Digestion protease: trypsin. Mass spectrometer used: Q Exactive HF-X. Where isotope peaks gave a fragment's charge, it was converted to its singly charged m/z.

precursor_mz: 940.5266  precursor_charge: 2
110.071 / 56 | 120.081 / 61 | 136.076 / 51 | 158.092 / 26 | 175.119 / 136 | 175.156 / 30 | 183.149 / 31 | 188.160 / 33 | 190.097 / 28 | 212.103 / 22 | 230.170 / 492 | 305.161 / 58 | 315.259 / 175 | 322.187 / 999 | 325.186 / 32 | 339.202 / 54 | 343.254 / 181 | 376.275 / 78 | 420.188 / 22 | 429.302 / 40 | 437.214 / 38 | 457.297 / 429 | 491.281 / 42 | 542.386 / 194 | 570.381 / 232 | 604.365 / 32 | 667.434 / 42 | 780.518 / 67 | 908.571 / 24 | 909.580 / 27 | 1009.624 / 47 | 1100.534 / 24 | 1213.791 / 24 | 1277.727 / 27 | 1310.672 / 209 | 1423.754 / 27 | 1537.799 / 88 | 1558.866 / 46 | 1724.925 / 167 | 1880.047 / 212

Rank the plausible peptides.
[+229.1629]-INLPIQTYSALN[+0.9840]FR
Chance of being right: 0.99

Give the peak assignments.
120.08 -> immonium F, 136.08 -> immonium Y, 158.09 -> y1-NH3, 175.12 -> y1, 230.17 -> cleaved tag, 305.16 -> y2-NH3, 315.26 -> a1, 322.19 -> y2, 325.19 -> internal NLP, 339.20 -> internal PIQ, 343.25 -> b1, 420.19 -> y3-NH3, 429.30 -> a2, 437.21 -> y3, 457.30 -> b2, 542.39 -> a3, 570.38 -> b3, 667.43 -> b4, 780.52 -> b5, 908.57 -> b6, 909.58 -> b6 M+1, 1009.62 -> b7, 1100.53 -> y9, 1310.67 -> y11, 1423.75 -> y12, 1537.80 -> y13, 1558.87 -> b12, 1880.05 -> precursor

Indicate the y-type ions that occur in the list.
y1, y2, y3, y9, y11, y12 and y13.

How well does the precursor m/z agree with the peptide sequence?
The theoretical m/z is 940.5276, which gives an error of -1.1 ppm.

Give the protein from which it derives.
Desmin (DES, P17661), residues 416 to 429.